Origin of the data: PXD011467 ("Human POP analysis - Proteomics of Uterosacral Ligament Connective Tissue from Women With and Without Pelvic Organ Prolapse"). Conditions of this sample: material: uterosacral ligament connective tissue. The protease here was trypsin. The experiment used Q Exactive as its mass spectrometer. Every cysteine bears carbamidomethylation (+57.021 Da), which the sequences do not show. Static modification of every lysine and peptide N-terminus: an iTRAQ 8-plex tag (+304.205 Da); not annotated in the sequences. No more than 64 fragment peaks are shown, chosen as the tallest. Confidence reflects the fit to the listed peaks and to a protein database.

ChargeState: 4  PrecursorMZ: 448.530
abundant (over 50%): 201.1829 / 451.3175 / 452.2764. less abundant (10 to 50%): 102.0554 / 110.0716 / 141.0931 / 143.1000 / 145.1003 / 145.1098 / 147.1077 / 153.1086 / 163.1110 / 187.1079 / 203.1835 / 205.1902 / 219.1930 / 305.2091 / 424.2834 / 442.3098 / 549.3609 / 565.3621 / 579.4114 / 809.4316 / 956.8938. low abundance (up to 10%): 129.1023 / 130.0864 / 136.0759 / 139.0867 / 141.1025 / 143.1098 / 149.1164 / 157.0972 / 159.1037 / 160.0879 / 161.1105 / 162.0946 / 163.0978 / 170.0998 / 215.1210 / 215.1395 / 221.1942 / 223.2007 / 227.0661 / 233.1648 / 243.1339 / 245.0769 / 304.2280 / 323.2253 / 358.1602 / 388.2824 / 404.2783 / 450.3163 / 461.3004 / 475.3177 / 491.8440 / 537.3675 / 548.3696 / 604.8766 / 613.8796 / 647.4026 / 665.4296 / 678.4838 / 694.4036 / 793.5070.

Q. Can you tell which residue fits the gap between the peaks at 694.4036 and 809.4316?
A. The gap amounts to 115.0280; the matching residue is aspartate (D) at residue mass 115.0269.

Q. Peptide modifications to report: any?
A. None.

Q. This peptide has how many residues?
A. Its length is 7 residues.

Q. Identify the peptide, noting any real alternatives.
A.
  FLEDVKK: 99%

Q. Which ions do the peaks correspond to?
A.
102.0554,imm E
305.2091,cleaved tag
358.1602,internal LED
424.2834,a1
442.3098,y2^2+
451.3175,y1
452.2764,b1
491.8440,y3^2+
537.3675,a2
549.3609,y4^2+
565.3621,b2
604.8766,y5-18^2+
613.8796,y5^2+
647.4026,internal DVK
694.4036,b3
809.4316,b4

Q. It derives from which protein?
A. Alpha-1-antitrypsin (SERPINA1, P01009), residues 154 to 160.

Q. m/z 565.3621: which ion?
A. That's b2 at m/z 565.3621, in other words the first 2 residues (FL), charge 1+.

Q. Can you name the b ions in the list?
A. b1, b2, b3 and b4.